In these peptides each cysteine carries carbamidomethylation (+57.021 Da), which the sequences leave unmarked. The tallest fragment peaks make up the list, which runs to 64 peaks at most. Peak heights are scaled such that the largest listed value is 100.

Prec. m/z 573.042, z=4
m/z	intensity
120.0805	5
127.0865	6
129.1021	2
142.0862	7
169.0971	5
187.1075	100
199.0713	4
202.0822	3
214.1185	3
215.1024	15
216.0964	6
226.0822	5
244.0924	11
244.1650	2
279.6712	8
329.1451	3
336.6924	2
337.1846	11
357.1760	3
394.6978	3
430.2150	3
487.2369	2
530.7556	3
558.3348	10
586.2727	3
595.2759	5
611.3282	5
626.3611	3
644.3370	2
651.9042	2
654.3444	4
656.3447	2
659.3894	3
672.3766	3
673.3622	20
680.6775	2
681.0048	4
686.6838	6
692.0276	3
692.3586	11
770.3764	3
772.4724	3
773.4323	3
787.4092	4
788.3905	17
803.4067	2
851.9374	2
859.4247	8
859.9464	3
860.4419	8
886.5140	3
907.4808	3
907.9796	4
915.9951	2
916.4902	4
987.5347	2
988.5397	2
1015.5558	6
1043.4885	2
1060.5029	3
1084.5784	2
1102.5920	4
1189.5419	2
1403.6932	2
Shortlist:
1. DVNELLRFIESNADN(+0.98)GRTPK [99%]
Molecular formula: C97H157N29O35; Calculated monoisotopic mass: 2288.1397 Da; Explained intensity: 76%; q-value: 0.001; Residues whose order the peaks leave open: D1-V2, R7-F8, G16-T18, P19-K20
Identified fragments:
120.0805  F immonium
129.1021  y1-18
187.1075  a2
202.0822  int SN
214.1185  int VN
215.1024  b2
216.0964  int NE-28
226.0822  int NE-18
244.0924  int NE
244.1650  y2
279.6712  y5^2
329.1451  b3
337.1846  y6^2
357.1760  int NEL
394.6978  y7^2
430.2150  y8^2
487.2369  y9^2
530.7556  y10^2
558.3348  y5
586.2727  y11-18^2
595.2759  y11^2
611.3282  y16^3
654.3444  y17^3
673.3622  y6
692.3586  y18^3
770.3764  y7-18
788.3905  y7
803.4067  y14^2
859.4247  y8
859.9464  y15^2
907.4808  y16-18^2
907.9796  y16-17^2
916.4902  y16^2
987.5347  b8
988.5397  b8 isotope
1060.5029  y10
1189.5419  y11

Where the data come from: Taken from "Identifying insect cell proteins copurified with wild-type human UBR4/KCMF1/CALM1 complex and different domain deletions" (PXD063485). The biological source of the sample is Trichoplusia ni. Digestion enzyme: trypsin. Fragmentation by HCD; spectra measured on Orbitrap Exploris 480.